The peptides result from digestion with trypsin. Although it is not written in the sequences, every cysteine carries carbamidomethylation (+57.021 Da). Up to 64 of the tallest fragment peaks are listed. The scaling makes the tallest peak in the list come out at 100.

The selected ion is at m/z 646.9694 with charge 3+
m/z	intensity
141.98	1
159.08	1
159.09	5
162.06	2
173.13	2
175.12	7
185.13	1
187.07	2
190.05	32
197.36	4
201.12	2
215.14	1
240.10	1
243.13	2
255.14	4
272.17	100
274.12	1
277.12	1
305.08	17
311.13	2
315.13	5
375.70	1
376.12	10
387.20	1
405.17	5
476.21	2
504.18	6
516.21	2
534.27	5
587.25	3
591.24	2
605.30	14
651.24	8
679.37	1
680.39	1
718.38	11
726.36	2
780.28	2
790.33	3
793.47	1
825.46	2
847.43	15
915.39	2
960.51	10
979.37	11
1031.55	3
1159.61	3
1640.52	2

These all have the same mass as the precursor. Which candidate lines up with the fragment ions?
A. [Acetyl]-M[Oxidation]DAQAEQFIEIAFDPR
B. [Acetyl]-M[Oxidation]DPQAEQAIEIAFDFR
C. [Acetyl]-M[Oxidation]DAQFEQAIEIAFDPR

C

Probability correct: 99%
Fragment matches:
159.08 → internal DA-CO
162.06 → a1
175.12 → y1
185.13 → internal AI
187.07 → internal DA
190.05 → b1
215.14 → internal IE-CO
243.13 → internal IE
255.14 → y2-NH3
272.17 → y2
277.12 → internal FE
305.08 → b2
315.13 → internal DAQ
376.12 → b3
387.20 → y3
405.17 → internal QFE
476.21 → internal AQFE
504.18 → b4
534.27 → y4
587.25 → b5-CH4SO
605.30 → y5
651.24 → b5
718.38 → y6
780.28 → b6
847.43 → y7
960.51 → y8
1031.55 → y9
1159.61 → y10